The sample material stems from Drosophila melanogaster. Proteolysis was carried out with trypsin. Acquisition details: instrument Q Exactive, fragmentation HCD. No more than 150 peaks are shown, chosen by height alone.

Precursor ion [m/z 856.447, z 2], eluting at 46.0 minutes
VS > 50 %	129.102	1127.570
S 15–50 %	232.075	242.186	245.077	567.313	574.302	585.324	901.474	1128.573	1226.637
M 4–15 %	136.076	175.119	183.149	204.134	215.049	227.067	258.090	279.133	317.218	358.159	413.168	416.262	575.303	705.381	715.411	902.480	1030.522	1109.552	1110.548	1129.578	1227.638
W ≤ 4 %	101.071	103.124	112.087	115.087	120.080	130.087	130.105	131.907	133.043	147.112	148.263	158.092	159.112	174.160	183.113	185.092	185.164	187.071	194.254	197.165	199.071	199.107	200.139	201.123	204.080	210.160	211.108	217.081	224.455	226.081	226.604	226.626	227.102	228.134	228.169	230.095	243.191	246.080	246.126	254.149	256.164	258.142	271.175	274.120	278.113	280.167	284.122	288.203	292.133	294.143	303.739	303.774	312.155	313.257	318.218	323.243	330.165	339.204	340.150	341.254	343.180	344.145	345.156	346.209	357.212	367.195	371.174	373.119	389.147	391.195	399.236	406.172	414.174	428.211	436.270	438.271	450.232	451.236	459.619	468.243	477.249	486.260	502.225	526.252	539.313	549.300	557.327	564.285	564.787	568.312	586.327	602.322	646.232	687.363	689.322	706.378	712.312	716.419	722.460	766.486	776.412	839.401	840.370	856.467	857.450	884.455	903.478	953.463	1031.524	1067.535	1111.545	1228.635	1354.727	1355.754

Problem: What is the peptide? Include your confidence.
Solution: EDLKVPEGELGEQLR, probability 0.99

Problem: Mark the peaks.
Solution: 1127.570 = y10+, 1128.573 = y10+ M+1, 245.077 = b2+, 242.186 = int. LK, 585.324 = b5+, 901.474 = y8+, 1226.637 = y11+, 567.313 = b5-H2O+, 1129.578 = y10+ M+2, 175.119 = y1+, 715.411 = y6+, 358.159 = b3+, 1227.638 = y11+ M+1, 416.262 = y3+, 902.480 = y8+ M+1, 227.067 = b2-H2O+, 1030.522 = y9+, 413.168 = int. PEGE, 1109.552 = y10-H2O+, 557.327 = a5+, 602.322 = y5+, 101.071 = immonium Q, 341.254 = int. LKV, 340.150 = b3-H2O+, 227.102 = int. PE, 586.327 = b5+ M+1, 428.211 = int. LGEQ, 246.080 = b2+ M+1, 568.312 = b5-H2O+ M+1, 1228.635 = y11+ M+2, 288.203 = y2+, 217.081 = a2+, 903.478 = y8+ M+2, 526.252 = int. PEGEL, 199.107 = int. PE-CO, 716.419 = y6+ M+1, 414.174 = int. PEGE M+1, 284.122 = int. PEG, 1031.524 = y9+ M+1, 158.092 = y1-NH3+, 564.285 = y10++, 1354.727 = y12+, 468.243 = b4-H2O+, 330.165 = a3+, 486.260 = b4+, 187.071 = int. EG, 228.169 = int. KV, 271.175 = y2-NH3+, 112.087 = immonium R-NH3, 357.212 = int. DLK, 884.455 = y8-NH3+, 399.236 = y3-NH3+, 243.191 = int. LK M+1
Further peaks fit a co-eluting peptide: AC[Carbamidomethyl]INYQC[Carbamidomethyl]IDPC[Carbamidomethyl]IGK [z=2] - 147.112 = y1+, 204.134 = y2+, 232.075 = b2+, 317.218 = y3+, 345.156 = b3+, 477.249 = y4+, 574.302 = y5+